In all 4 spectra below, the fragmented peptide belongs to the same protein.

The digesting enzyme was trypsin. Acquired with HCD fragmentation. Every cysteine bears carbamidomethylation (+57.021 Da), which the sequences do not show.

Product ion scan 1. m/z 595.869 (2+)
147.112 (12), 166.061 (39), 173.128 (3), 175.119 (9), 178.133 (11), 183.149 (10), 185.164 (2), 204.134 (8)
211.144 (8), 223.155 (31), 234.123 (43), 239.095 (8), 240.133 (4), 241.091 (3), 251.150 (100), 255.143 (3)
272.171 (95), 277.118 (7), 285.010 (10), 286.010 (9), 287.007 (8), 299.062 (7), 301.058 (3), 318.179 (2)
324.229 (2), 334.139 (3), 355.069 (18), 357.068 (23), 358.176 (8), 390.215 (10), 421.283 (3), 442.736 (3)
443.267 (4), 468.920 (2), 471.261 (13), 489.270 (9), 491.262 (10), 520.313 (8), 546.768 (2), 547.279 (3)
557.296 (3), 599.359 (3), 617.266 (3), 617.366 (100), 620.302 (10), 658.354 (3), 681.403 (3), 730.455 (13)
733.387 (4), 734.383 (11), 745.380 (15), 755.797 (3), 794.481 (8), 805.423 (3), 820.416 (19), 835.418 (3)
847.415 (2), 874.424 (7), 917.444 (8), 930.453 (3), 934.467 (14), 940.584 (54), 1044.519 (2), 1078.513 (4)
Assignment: LHPLLPPYIK
Reliability: 0.99
Close rivals: none
Marked peaks: 147.112 y1 | 223.155 a2 | 251.150 b2 | 324.229 int(PLL) | 358.176 int(PPY) | 421.283 int(PLLP) | 471.261 int(LPPY) | 520.313 y4 | 617.366 y5 | 730.455 y6 | 940.584 y8

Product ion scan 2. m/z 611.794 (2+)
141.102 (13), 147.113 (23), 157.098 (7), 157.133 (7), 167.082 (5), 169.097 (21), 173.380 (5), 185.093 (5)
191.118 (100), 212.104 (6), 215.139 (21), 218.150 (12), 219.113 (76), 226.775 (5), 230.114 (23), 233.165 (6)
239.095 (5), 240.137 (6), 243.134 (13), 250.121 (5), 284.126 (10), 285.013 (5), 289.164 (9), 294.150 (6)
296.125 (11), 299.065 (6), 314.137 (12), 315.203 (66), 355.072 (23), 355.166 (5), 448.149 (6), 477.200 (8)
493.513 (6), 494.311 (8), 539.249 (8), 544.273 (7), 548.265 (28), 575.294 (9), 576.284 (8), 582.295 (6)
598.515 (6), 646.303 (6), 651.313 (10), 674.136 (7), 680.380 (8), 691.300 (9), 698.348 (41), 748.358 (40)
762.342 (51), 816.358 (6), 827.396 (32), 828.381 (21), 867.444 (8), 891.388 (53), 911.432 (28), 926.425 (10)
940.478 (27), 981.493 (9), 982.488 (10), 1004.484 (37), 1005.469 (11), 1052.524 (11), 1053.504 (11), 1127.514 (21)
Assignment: AFLEAM(ox)NDPAK
Reliability: 0.99
Close rivals: none
Marked peaks: 141.102 int(PA-CO) | 147.113 y1 | 169.097 int(PA) | 191.118 a2 | 215.139 int(LE-CO) | 218.150 y2 | 219.113 b2 | 243.134 int(LE) | 284.126 int(DPA) | 315.203 y3 | 448.149 int(AM(ox)ND) | 544.273 y5 | 698.348 y7-CH4SO | 762.342 y7 | 827.396 y8-CH4SO | 891.388 y8 | 940.478 y9-CH4SO

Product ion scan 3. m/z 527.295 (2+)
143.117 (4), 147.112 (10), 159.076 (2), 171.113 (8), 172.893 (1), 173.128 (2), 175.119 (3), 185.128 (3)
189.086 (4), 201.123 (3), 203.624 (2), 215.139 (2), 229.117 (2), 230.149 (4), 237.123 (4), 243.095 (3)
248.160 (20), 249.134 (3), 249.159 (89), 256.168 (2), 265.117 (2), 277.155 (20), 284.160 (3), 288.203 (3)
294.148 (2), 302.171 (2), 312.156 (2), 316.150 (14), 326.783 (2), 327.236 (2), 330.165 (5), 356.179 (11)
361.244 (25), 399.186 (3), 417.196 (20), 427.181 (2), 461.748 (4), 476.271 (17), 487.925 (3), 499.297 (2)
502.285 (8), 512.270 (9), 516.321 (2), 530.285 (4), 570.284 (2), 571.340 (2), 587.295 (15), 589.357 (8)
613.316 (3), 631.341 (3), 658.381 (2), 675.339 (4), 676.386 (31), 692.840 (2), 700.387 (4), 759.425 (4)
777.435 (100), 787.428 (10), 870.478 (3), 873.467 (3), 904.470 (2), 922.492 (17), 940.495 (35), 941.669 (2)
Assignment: IYTSLDLTK
Reliability: 0.99
Close rivals: none
Marked peaks: 147.112 y1 | 173.128 int(SL-CO) | 189.086 int(TS) | 201.123 int(SL) | 215.139 int(LT) | 229.117 int(LD) | 230.149 y2-H2O | 237.123 int(YT-CO) | 248.160 y2 | 249.159 a2 | 265.117 int(YT) | 277.155 b2 | 284.160 int(TSL-H2O) | 302.171 int(TSL) | 312.156 int(DLT-H2O) | 316.150 int(SLD) | 330.165 int(DLT) | 361.244 y3 | 417.196 int(TSLD) | 461.748 y8-H2O++ | 476.271 y4 | 571.340 y5-H2O | 589.357 y5 | 658.381 y6-H2O | 675.339 b6-H2O | 676.386 y6 | 759.425 y7-H2O | 777.435 y7 | 922.492 y8-H2O | 940.495 y8

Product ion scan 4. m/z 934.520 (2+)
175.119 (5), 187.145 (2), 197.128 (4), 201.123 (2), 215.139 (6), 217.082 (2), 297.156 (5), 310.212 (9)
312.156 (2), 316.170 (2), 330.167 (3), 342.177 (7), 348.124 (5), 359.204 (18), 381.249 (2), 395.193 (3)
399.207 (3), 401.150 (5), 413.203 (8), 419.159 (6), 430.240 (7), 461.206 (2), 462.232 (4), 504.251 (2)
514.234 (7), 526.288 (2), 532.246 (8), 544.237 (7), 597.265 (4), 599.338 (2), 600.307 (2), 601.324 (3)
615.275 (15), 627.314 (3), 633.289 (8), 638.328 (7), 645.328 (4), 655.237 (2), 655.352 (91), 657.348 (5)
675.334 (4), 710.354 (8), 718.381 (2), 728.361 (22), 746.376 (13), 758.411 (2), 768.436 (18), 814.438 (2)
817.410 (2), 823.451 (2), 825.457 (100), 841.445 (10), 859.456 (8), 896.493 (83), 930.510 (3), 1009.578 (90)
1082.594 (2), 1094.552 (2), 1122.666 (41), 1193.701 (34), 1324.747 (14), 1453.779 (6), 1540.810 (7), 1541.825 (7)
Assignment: LTLSEMAILAGLPQAPSR
Reliability: 0.99
Close rivals: none
Marked peaks: 175.119 y1 | 187.145 a2 | 197.128 b2-H2O | 201.123 int(LS) | 215.139 b2 | 217.082 int(SE) | 297.156 int(PQA) | 310.212 b3-H2O | 312.156 int(LSE-H2O) | 316.170 int(MAI) | 330.167 int(LSE) | 342.177 y3-NH3 | 348.124 int(SEM) | 359.204 y3 | 419.159 int(SEMA) | 430.240 y4 | 461.206 int(LSEM) | 526.288 b5-H2O | 638.328 y6-NH3 | 655.352 y6 | 675.334 b6 | 718.381 a7 | 728.361 b7-H2O | 746.376 b7 | 768.436 y7 | 825.457 y8 | 841.445 b8-H2O | 859.456 b8 | 896.493 y9 | 1009.578 y10 | 1082.594 b11-H2O | 1122.666 y11 | 1193.701 y12 | 1324.747 y13 | 1453.779 y14 | 1540.810 y15 | 1541.825 y15 isotope

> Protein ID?
Penicillin-binding protein 1A (B9G79_17495, A0A1Z3NCN7, Bdellovibrio bacteriovorus).

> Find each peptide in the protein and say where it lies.
LTLSEMAILAGLPQAPSR (189-206), IYTSLDLTK (285-293), LHPLLPPYIK (368-377), AFLEAMNDPAK (698-708).

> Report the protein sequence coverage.
Residue count: 48 covered of 891 total (5%).